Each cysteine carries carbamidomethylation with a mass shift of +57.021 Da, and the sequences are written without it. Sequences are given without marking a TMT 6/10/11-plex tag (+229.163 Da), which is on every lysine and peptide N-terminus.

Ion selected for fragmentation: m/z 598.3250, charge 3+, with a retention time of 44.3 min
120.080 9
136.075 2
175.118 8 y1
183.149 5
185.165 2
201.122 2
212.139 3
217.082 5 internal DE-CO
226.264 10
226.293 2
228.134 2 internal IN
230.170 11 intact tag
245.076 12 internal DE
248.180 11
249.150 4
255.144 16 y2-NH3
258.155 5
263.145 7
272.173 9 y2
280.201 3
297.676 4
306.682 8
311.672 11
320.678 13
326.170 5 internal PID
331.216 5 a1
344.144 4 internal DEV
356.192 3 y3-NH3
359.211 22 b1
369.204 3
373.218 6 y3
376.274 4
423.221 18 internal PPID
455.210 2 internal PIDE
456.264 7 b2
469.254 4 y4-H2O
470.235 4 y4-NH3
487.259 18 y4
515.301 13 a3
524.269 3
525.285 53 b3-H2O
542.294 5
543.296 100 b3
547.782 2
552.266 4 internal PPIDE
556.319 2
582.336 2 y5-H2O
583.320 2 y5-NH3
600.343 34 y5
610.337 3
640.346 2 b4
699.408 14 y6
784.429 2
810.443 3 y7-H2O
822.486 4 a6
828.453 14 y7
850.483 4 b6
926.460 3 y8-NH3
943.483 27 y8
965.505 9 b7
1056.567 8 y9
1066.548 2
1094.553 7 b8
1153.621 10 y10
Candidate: EPSPPIDEVINTPR
ID confidence: 0.99
PTMs: only the fixed ones; Share of listed intensity explained: 78%; Bonds covered: 13 of 13; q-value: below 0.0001; Protein match: Importin subunit alpha-7 (KPNA6, O60684); Residues: 111-124; Stretches of unproven order: none

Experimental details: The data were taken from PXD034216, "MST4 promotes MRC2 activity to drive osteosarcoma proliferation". Sampled organism(s): Homo sapiens. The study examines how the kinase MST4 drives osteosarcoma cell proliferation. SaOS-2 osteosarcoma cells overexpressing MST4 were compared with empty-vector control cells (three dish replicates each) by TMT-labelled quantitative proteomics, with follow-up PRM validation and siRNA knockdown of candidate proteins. Sample conditions: strain: SaOS-2; material: osteosarcoma cells; tmt mix: MST4 overexpression and empty vector control, three replicates each. Enzyme: trypsin. The mass spectrometer used was Orbitrap Fusion, with HCD as the fragmentation method.